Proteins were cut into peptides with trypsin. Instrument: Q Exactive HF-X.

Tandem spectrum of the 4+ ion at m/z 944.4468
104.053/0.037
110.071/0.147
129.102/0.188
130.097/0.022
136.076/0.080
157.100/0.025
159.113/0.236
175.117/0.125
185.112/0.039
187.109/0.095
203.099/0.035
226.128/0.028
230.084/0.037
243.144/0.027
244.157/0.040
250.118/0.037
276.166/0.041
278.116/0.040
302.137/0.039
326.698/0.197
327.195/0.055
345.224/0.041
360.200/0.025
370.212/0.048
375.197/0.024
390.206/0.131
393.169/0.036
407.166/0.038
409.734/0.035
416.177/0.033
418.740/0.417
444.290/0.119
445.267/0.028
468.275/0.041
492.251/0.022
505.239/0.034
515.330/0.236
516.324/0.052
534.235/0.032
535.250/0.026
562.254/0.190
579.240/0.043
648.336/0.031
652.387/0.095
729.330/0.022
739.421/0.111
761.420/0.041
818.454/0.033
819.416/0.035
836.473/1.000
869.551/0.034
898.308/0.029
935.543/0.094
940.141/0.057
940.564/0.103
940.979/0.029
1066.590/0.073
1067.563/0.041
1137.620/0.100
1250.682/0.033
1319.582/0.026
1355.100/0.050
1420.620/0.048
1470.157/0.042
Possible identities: {"NYELLCGDNTRKSVDNYQECYLAM(+15.99)VPSHAVVAR": "high"}
Elemental formula: C161H252N46O53S3; Precursor error: -0.5 ppm; Order taken from the database: N1-Y2, E3-M24, V31-A32
What each peak is: 836.473: y8, 418.740: y8^2, 515.330: y5, 159.113: int. SV-CO, 326.698: y6^2, 110.071: H immonium, 175.117: y1, 444.290: y4, 739.421: y7, 187.109: int. SV, 652.387: y6, 935.543: y9, 136.076: Y immonium, 1420.620: b24^2, 370.212: y7^2, 1470.157: b25^2, 468.275: y9^2, 345.224: y3, 278.116: b2, 302.137: int. SVD, 104.053: M immonium, 250.118: a2, 409.734: y8-H2O^2, 416.177: int. SVDN